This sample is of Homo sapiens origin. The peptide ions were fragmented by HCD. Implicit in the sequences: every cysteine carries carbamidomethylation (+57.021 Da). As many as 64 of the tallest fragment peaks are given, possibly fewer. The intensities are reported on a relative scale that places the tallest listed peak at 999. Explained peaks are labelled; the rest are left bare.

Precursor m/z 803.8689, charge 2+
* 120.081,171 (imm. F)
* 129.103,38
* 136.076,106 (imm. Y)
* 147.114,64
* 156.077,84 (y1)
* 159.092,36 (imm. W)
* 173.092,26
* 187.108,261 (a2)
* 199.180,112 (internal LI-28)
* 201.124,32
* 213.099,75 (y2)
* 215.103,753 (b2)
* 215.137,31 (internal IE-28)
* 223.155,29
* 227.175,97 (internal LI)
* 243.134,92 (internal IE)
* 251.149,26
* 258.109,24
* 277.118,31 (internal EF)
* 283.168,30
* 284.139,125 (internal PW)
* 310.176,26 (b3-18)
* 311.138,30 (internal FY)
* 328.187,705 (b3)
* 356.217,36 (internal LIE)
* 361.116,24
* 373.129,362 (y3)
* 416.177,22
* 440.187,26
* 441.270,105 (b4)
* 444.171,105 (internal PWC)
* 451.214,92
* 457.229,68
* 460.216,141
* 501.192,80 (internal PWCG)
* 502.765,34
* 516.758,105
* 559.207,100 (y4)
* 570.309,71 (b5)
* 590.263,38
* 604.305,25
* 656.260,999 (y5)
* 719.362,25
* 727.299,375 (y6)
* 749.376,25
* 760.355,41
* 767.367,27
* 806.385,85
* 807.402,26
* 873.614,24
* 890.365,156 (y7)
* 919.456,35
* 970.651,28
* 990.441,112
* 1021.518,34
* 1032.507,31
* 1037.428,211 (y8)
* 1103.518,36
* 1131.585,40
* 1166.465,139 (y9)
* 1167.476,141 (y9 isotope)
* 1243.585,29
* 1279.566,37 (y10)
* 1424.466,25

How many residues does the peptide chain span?
It contains 13 residues.

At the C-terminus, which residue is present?
Residue: histidine (H).

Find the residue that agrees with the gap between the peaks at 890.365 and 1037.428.
A gap of 147.063 fits phenylalanine (F), residue mass 147.068.

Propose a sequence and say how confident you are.
1. DVLIEFYAPWCGH | near certain